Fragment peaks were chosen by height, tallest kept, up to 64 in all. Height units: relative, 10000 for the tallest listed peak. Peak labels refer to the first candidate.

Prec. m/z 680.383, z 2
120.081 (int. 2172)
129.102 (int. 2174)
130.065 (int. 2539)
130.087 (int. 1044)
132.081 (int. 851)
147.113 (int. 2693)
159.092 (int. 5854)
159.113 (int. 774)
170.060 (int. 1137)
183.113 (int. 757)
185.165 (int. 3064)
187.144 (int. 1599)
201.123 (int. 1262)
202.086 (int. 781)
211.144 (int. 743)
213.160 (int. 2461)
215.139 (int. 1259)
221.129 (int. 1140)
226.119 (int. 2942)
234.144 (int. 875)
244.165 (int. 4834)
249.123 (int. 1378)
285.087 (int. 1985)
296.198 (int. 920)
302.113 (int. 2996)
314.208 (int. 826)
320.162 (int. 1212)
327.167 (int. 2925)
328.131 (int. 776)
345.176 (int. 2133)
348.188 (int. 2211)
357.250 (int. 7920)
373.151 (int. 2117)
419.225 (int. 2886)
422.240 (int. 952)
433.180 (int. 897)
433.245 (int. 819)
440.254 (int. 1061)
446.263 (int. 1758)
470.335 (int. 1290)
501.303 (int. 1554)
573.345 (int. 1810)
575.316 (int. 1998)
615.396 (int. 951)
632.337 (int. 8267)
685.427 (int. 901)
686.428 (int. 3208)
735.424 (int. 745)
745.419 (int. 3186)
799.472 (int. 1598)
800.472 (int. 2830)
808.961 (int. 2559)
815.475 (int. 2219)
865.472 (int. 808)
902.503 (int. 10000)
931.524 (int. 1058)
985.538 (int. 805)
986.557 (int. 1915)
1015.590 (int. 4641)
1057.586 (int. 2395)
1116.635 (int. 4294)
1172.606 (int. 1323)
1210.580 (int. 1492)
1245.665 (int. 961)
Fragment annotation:
* 902.503 = y8
* 357.250 = y3
* 1015.590 = y9
* 1116.635 = y10
* 686.428 = y6
* 226.119 = b3-18
* 327.167 = b4-18
* 147.113 = y1
* 815.475 = y7
* 129.102 = y1-18
* 345.176 = b4
* 573.345 = y5
* 470.335 = y4
* 440.254 = b5-18
* 130.087 = y1-17
Proposed peptide: GSVTLSEICLPLK
How sure: 0.99
Mods: none
Chemical formula: C60H106N14O19S
Calculated monoisotopic mass: 1358.7479 Da
Explained intensity: 36%
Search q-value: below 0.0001
From protein: Anillin (Anln, Q8K298)
Location: 799-811
Measured neutral mass: 1358.751 Da
Order taken from the database: G1-V3, P11-L12
Apparently also in the isolation window: VLTFALSEEVRPQDTVSVIGGVAGGSK [z=4] - b2 213.160, y2 234.144, b3 314.208, y4 348.188, y5 419.225, y7 575.316, y8 632.337, y9 745.419, y11 931.524

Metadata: The sample was prepared from Mus musculus. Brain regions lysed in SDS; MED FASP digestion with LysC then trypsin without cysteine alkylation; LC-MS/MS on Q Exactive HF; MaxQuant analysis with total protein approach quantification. Sample conditions: strain: C57BL/10J; extract: SDS lysate, MED FASP LysC and trypsin digest. Protease used: trypsin. The spectra come from Q Exactive HF, and fragmentation was by HCD.